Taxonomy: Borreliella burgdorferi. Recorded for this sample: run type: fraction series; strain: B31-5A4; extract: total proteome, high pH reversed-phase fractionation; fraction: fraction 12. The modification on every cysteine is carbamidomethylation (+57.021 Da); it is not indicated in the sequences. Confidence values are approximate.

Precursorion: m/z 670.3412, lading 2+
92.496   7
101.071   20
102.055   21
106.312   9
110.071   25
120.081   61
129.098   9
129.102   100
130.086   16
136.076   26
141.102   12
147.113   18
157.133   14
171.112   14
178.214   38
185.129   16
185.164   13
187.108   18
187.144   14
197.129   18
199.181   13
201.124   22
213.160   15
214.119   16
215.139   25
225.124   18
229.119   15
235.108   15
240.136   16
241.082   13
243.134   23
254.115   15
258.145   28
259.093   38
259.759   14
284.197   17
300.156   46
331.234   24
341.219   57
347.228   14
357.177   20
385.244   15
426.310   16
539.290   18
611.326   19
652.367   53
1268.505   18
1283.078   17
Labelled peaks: y1-H2O (129.10), y1-NH3 (130.09), y1 (147.11), b1 (171.11), b2 (284.20), b3 (341.22), y3 (347.23), b6-H3PO4 (652.37)
Best match: (ac)-KIGN(deam)T(ph)LWGISK
Match probability: 80%
Close rivals: (ac)-KIGNT(ph)LWGISK as its M+1 isotope, 15%
The 1 Da shift has two readings: isotope or deamidation.
Neutral mass: 1338.668 Da